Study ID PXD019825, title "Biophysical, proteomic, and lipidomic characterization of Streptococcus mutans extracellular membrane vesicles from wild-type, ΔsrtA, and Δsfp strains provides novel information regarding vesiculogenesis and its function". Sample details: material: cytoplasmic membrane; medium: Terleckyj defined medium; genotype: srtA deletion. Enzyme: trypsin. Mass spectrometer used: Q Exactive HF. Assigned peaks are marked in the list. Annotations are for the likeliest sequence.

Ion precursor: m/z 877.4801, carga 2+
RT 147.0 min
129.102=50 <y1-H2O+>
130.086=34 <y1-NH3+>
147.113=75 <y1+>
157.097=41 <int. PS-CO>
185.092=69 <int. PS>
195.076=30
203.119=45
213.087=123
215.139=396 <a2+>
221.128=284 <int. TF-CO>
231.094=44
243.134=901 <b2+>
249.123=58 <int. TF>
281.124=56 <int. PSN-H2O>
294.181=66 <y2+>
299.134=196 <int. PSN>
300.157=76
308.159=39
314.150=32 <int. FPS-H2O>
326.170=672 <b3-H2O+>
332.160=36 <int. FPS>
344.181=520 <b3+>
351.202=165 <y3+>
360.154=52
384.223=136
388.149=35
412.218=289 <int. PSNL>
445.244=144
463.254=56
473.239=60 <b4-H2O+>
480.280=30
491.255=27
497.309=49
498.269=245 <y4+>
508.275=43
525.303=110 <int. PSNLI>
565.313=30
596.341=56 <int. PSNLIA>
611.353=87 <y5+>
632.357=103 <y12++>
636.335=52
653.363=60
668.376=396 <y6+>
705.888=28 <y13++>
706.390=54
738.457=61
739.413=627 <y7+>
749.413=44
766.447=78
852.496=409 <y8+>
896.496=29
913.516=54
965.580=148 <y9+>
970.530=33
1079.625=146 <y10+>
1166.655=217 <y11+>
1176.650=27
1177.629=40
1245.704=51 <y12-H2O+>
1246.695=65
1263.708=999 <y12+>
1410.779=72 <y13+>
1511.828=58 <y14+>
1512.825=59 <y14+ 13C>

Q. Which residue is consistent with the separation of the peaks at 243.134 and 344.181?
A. Gap 101.047: threonine (T), residue mass 101.048.

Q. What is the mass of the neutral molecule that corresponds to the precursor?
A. By the relation M = (m/z − 1.00728) × 2, M is 1752.946 Da.

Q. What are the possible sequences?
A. LETFPSNLIAGLFGFK
How sure: 99%
Other possibilities: -

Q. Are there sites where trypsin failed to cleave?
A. Zero missed sites.

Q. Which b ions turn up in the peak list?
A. b2 and b3.

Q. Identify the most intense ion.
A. For m/z 1263.708, the assignment is y12+: the last 12 residues (PSNLIAGLFGFK), charge 1+.

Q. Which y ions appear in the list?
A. y1, y2, y3, y4, y5, y6, y7, y8, y9, y10, y11, y12, y13 and y14.